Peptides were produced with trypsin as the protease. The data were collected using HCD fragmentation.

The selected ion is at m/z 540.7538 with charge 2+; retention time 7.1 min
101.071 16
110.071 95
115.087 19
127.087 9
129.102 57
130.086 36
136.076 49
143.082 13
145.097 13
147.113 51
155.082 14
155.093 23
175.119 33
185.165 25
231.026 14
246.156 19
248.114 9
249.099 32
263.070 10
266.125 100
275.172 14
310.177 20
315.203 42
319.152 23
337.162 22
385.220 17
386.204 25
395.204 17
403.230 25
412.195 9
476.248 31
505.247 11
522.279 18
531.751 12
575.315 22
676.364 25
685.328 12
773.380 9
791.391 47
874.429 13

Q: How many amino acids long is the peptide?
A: It has 10 residues.

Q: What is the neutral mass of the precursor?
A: M = (m/z − 1.00728) × 2 = 1079.493 Da.

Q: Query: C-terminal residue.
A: R, that is, arginine.

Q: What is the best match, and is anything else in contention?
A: AAM[Oxidation]DTVTEAR (0.99)

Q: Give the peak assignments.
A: {"a2": 115.087, "b2": 143.082, "y1": 175.119, "y2": 246.156, "y4": 476.248, "parent-H2O^2": 531.751, "y5": 575.315, "y6": 676.364, "y7-H2O": 773.380, "y7": 791.391, "y8-CH4SO": 874.429}

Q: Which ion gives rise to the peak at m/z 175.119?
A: The identity of the m/z 175.119 peak is y1: the last residue (R), charge 1+.

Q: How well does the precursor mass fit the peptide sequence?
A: The mass error is +1.2 ppm, as the calculated m/z is 540.7531.

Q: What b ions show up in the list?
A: b2.